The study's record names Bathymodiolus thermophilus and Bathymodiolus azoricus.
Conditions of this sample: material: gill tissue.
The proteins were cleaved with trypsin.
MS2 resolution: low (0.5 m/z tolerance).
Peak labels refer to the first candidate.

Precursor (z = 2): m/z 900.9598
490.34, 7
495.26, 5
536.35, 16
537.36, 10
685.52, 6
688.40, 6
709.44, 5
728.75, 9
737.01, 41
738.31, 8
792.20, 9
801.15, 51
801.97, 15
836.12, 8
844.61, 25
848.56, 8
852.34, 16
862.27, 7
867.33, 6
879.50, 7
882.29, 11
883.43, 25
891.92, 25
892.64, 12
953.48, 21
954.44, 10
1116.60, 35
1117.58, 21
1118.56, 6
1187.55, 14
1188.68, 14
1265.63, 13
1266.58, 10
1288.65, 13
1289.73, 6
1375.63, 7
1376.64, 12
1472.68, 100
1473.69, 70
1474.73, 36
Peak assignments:
- 495.26: b5-H2O+
- 536.35: y4+
- 685.52: b7+
- 688.40: y12++
- 737.01: y13++
- 738.31: y6+
- 801.15: y14++
- 844.61: y15++
- 848.56: b8+
- 852.34: y7+
- 891.92: precursor-H2O++
- 953.48: y8+
- 954.44: y8+ isotope
- 1116.60: y9+
- 1117.58: y9+ isotope
- 1187.55: y10+
- 1265.63: b12+
- 1266.58: b12+ isotope
- 1288.65: y11+
- 1289.73: y11+ isotope
- 1375.63: y12+
- 1472.68: y13+
- 1473.69: y13+ isotope
Peptide call: ISKPSTAYTNSDFTIR (confidence 99%)
PTMs: none | Chemical formula: C79H125N21O27 | Theoretical neutral mass: 1799.9054 Da | Precursor mass error: -0.2 ppm | Bond coverage: 11 of 15 | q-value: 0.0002 | Precursor neutral mass: 1799.905 Da